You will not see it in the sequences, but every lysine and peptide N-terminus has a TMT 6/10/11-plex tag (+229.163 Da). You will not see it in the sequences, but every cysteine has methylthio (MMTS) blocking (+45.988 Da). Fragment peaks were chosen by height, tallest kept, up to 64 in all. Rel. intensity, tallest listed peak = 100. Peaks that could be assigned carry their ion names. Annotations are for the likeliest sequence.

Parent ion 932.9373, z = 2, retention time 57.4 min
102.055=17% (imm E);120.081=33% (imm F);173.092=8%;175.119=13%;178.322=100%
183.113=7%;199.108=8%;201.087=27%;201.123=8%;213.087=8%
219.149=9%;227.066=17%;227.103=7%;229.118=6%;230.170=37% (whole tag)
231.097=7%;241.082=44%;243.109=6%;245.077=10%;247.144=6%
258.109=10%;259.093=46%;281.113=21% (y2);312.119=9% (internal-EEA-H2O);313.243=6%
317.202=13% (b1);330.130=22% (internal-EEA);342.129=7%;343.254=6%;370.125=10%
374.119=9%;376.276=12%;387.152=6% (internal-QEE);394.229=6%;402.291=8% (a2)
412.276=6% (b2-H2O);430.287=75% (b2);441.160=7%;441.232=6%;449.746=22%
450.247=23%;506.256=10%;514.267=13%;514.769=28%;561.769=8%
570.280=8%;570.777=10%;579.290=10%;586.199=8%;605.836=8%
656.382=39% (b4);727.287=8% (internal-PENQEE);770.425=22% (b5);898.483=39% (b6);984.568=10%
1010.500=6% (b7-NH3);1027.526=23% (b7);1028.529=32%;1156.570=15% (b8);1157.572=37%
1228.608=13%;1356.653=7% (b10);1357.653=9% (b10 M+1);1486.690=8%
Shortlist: {"SLPENQEEAEEVFD": 0.99}
Calculated mass: 1863.8577 Da
Precursor mass error: +1.3 ppm
Share of listed intensity explained: 39%
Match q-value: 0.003
Source protein: Caveolae-associated protein 4 (Cavin4, A2AMM0)
Precursor neutral mass: 1863.860 Da
Stretches of unproven order: P3-E4, A9-E10, E11-V12, F13-D14

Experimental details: Taxon: Mus musculus. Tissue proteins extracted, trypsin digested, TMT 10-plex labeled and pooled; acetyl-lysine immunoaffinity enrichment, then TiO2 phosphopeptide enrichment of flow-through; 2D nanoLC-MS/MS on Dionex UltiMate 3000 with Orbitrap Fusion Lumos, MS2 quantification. Sample conditions: strain: C57BL/6J; material: quadriceps muscle; extract: TiO2 phosphopeptide enrichment (acetyl-lysine flow-through); sex: male; mixed groups: young, aged, aged + Corylin, pooled reference. Digestion: trypsin. Tandem mass spectra were obtained on Orbitrap Fusion Lumos.